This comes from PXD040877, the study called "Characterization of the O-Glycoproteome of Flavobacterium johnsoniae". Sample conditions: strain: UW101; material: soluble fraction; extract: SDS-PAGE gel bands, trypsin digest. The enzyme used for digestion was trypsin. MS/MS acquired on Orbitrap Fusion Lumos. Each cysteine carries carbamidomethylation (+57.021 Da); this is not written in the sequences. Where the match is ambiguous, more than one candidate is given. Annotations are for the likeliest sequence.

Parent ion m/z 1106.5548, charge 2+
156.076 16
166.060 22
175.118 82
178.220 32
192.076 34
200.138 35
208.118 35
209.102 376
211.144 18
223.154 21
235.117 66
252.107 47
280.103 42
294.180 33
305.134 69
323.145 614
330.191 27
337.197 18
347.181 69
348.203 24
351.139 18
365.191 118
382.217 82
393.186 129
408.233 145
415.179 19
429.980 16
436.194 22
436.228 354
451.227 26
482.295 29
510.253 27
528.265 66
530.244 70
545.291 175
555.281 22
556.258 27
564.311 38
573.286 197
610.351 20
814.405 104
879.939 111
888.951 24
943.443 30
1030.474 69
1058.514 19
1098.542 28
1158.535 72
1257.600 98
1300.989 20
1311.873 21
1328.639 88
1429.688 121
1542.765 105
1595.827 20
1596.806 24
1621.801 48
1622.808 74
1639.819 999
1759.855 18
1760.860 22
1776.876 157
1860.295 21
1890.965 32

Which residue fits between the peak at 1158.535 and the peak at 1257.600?
The gap comes to 99.065. The residue that fits is valine (V), residue mass 99.068.

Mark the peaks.
y1: 175.12
b2: 209.10
internal PL: 211.14
internal HP: 235.12
internal HN: 252.11
b3-H2O: 305.13
b3: 323.15
internal IHP: 348.20
internal HNI: 365.19
a4: 408.23
b4: 436.23
y3: 451.23
internal PLTAV: 482.30
a5: 545.29
b5-H2O: 555.28
b5-NH3: 556.26
y4: 564.31
b5: 573.29
internal PLTAVQ: 610.35
y6: 814.41
y15-H2O(2+): 879.94
y15(2+): 888.95
y7: 943.44
y8: 1030.47
y9: 1158.54
y10: 1257.60
y11: 1328.64
y12: 1429.69
y13: 1542.77
y14-H2O: 1621.80
y14-NH3: 1622.81
y14: 1639.82
y15-NH3: 1759.86
y15-NH3 isotope: 1760.86
y15: 1776.88

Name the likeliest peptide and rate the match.
1. AHNIHPLTAVQSEYSLFER (confident, 99%)

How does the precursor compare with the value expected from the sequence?
Taking 1106.5609 as the calculated m/z, the error equals -5.5 ppm.